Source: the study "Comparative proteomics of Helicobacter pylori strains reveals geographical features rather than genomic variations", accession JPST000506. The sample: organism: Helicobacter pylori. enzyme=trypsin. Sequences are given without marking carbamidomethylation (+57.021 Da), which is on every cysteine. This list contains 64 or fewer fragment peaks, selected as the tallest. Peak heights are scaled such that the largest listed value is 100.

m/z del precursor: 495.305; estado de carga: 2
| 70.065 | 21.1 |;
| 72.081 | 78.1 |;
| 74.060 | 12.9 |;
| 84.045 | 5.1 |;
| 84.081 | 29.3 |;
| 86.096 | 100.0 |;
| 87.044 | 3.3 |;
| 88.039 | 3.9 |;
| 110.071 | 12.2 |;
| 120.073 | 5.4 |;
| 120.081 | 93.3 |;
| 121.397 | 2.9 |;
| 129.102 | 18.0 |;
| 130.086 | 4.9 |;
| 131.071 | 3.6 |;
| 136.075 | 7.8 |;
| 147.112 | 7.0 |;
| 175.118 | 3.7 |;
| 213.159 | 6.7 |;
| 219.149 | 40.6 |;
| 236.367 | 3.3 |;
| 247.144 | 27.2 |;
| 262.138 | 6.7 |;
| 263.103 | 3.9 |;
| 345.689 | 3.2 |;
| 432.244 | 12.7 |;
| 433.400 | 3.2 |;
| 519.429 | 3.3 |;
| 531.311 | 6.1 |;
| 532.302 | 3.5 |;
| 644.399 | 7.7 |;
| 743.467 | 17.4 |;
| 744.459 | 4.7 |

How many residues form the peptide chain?
9 residues long.

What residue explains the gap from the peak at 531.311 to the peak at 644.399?
gap=113.088; residue=leucine or isoleucine (L/I); residue mass=113.084

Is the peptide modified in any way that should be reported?
No.

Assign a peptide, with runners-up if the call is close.
VFVLVGLDK [confident]

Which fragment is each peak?
  72.081 immonium V
  84.081 immonium K-NH3
  86.096 immonium L/I
  88.039 immonium D
  120.081 immonium F
  129.102 y(1)-H2O
  130.086 y(1)-NH3
  147.112 y(1)
  213.159 internal VL
  219.149 a(2)
  247.144 b(2)
  262.138 y(2)
  432.244 y(4)
  531.311 y(5)
  644.399 y(6)
  743.467 y(7)

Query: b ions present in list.
b2.